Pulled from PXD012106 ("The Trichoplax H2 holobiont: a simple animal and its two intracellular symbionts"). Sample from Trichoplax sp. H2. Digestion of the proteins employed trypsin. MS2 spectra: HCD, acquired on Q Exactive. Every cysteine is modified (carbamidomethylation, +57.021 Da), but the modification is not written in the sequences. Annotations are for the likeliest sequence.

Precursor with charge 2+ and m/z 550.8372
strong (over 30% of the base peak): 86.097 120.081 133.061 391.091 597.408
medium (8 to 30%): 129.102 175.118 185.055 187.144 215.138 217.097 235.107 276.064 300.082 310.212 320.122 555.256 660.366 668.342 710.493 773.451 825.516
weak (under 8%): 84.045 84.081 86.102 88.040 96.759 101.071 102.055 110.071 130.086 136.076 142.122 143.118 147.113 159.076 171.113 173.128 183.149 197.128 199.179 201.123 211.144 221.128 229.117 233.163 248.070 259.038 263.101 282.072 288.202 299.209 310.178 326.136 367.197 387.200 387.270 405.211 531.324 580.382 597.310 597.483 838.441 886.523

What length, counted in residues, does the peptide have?
It contains 10 residues.

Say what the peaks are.
* 84.045 = Imm-E-H2O
* 86.097 = Imm-L/I
* 102.055 = Imm-E
* 175.118 = y1
* 187.144 = a2
* 197.128 = b2-H2O
* 215.138 = b2
* 310.212 = b3-H2O
* 531.324 = y5
* 660.366 = y6
* 773.451 = y7

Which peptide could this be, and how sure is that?
1. ITILETALAR (0.99)
Further peaks fit a co-eluting peptide: FDGILGMGYK (2+), giving y1 147.113, b2 263.101, b3 320.122, y3 367.197, y5 555.256, y6 668.342, y8 838.441